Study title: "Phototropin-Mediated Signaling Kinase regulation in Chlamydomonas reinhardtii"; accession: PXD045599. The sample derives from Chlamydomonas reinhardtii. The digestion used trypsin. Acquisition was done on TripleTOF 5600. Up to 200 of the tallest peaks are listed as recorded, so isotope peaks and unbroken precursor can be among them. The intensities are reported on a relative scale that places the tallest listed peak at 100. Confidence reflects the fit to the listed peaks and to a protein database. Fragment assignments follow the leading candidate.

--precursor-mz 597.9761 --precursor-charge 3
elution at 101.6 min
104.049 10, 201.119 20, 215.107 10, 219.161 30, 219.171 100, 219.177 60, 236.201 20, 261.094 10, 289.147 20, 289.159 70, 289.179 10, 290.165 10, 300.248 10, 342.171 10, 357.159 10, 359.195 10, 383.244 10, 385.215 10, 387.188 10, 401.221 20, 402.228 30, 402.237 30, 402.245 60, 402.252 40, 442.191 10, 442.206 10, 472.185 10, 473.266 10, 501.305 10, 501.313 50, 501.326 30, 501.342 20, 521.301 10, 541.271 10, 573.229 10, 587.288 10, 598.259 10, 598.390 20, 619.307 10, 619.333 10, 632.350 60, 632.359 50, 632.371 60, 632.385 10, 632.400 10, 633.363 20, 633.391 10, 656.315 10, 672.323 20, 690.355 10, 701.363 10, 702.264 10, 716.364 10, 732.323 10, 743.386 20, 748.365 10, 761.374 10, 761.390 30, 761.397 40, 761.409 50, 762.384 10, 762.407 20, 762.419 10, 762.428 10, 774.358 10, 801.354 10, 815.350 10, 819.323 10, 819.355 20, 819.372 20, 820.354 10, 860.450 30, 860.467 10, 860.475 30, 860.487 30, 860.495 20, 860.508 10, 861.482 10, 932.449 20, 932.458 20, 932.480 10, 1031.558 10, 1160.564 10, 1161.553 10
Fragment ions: 289.159 [y3]; 402.245 [y4]; 501.313 [y5]; 632.359 [y6]; 761.397 [y7]; 860.467 [y8]; 387.188 [b4]; 819.355 [b8]; 932.449 [b9]; 1160.564 [b11]; 385.215 [y4-NH3]; 743.386 [y7-H2O]; 541.271 [b6-H2O]; 801.354 [b8-H2O]; 359.195 [a4]; 401.221 [int(MVLG)]; 290.165 [y3 iso1]; 762.407 [y7 iso1]; 820.354 [b8 iso1]
Assignment: VTDAATMEIVEMVLGGR
Probability: 99%
Other candidates: none in contention
PTMs: none
Molecular formula: C75H130N20O26S2
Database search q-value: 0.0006
Species: Chlamydomonas reinhardtii
Order not shown by the fragments: V1-A4, A5-E8, G15-R17